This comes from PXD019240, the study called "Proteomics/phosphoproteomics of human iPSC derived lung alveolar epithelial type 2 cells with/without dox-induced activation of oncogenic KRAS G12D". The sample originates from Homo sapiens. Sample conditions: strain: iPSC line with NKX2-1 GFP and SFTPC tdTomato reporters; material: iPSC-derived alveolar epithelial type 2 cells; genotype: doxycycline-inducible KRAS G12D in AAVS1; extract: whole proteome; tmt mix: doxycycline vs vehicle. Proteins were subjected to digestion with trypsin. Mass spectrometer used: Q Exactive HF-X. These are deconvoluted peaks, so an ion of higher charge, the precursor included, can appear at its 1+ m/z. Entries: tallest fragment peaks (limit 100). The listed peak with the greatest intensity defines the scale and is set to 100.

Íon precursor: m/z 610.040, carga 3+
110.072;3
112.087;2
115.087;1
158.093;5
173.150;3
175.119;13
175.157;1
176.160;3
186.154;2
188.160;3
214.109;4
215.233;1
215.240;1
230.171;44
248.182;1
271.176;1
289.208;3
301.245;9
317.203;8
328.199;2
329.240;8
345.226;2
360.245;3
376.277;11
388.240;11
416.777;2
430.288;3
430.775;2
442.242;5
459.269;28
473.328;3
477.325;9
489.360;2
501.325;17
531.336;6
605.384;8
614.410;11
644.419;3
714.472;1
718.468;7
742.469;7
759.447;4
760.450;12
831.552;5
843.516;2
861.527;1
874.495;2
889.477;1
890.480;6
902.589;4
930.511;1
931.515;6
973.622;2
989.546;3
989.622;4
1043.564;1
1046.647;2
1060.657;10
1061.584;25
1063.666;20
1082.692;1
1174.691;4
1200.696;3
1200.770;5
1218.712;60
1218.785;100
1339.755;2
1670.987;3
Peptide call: [TMT6plex]-K[TMT6plex]SWLHNDLK[TMT6plex]
Est. probability: 90%
Mods: a TMT 6/10/11-plex tag on the N-terminus, a TMT 6/10/11-plex tag on K1 and a TMT 6/10/11-plex tag on K9 | Formula: C76[13C]12H141N18[15N]3O20 | Calculated mass: 1827.0975 Da | Share of listed intensity explained: 12% | Bonds covered: 4 of 8 | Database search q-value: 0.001 | Taxon: Homo sapiens | Residues whose order the peaks leave open: K1-W3, H5-D7
Annotation:
230.171 cleaved tag
376.277 y1
110.072 H immonium
489.360 y2
843.516 b3-NH3
1339.755 b7
973.622 b4
430.775 b3++